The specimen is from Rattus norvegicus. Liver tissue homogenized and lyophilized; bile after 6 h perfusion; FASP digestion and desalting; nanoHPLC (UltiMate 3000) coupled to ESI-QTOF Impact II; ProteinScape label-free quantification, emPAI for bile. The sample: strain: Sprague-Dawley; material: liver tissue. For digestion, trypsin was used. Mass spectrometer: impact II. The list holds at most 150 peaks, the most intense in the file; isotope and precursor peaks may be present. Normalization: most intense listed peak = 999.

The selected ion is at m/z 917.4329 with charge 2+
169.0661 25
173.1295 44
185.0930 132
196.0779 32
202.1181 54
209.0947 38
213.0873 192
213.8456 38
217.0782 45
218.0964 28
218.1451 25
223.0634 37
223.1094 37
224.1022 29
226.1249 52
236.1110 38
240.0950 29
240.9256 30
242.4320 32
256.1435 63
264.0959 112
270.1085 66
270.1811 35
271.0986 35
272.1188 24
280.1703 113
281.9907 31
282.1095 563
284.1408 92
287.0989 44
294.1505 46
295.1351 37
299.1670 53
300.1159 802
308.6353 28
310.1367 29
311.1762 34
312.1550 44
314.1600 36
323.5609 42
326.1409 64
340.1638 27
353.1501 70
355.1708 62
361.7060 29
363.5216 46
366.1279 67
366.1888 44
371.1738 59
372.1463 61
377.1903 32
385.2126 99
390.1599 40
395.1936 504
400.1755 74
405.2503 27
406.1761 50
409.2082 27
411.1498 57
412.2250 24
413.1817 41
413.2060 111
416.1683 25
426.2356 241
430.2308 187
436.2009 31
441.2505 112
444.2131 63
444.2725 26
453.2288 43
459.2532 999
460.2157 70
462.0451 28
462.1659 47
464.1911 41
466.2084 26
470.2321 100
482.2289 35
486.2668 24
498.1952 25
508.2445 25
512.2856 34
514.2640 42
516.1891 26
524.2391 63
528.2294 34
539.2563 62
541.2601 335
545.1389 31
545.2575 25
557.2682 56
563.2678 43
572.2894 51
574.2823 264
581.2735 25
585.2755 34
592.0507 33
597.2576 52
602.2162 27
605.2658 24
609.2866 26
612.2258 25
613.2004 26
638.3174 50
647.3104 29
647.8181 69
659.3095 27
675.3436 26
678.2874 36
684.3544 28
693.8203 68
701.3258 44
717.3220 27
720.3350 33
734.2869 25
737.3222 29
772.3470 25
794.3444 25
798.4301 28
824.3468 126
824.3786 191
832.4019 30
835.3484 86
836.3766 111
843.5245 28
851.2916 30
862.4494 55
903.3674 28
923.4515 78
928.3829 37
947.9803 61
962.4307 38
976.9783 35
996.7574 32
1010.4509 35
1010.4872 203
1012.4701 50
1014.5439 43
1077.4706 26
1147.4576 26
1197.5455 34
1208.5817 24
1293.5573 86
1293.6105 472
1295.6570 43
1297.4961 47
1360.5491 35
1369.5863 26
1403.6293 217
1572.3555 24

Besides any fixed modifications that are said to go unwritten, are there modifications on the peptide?
Modifications to report: none.

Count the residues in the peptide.
17 residues.

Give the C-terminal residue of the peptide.
Lysine, symbol K.

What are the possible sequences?
DPSLQPWSVSYDPGSAK
ID confidence: 0.99
Could also be: none found

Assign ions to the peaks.
185.0930: a2, 213.0873: b2, 256.1435: int. PW-CO, 270.1085: int. DPG, 272.1188: a3, 282.1095: b3-H2O, 284.1408: int. PW, 300.1159: b3, 366.1279: int. SYD, 371.1738: int. PWS, 395.1936: b4-H2O, 413.2060: b4, 426.2356: int. PSLQ, 441.2505: y5-H2O, 453.2288: y9-H2O++, 459.2532: y5, 460.2157: int. WSVS, 524.2391: b5-NH3, 541.2601: b5, 557.2682: int. PWSVS, 574.2823: y6, 638.3174: b6, 647.3104: y12++, 720.3350: int. PWSVSY, 824.3786: b7, 923.4515: y9, 1010.4872: b9, 1293.6105: y12, 1403.6293: y13-H2O

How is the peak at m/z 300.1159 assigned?
The peak at m/z 300.1159 is b3: the first 3 residues (DPS), charge 1+.

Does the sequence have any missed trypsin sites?
Count: 0.